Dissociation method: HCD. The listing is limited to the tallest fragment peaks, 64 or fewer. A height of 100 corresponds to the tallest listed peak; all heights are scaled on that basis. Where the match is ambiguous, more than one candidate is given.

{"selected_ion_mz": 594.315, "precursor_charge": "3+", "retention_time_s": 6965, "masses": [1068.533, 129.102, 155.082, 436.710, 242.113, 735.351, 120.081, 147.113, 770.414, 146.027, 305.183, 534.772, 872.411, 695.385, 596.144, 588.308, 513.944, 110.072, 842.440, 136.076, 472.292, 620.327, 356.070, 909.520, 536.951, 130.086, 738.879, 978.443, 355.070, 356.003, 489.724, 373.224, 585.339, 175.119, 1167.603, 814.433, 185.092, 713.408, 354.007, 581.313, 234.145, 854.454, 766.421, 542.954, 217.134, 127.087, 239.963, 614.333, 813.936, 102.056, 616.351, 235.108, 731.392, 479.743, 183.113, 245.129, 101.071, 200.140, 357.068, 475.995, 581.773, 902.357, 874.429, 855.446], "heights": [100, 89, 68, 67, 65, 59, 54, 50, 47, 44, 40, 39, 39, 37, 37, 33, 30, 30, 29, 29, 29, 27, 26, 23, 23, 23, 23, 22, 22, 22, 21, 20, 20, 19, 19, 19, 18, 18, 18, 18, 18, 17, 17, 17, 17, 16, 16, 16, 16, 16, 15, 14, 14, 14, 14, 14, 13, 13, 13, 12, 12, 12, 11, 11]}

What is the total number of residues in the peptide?
The peptide is 17 residues long.

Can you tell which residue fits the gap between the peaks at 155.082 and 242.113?
Gap of 87.031 observed, consistent with residue mass 87.032 for serine (S).

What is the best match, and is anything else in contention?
{"PGSPFKVPVHDVTDASK": "99%"}

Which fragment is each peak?
1068.533 (y10+), 129.102 (y1-H2O+), 155.082 (b2+), 436.710 (y8++), 242.113 (b3+), 735.351 (y7+), 120.081 (imm F), 147.113 (y1+), 770.414 (y14++), 305.183 (y3+), 534.772 (y10++), 872.411 (y8+), 695.385 (b7-H2O+), 588.308 (p-H2O+++), 513.944 (y14+++), 110.072 (imm H), 842.440 (y16++), 472.292 (int PFKV), 620.327 (y6+), 909.520 (b9+), 130.086 (y1-NH3+), 738.879 (b14++), 373.224 (int PFK), 1167.603 (y11+), 814.433 (y15++ M+1), 185.092 (int SP), 581.313 (b11++), 234.145 (y2+), 542.954 (y15+++), 217.134 (int PF-CO), 127.087 (a2+), 614.333 (b6+), 813.936 (y15++), 245.129 (int PF)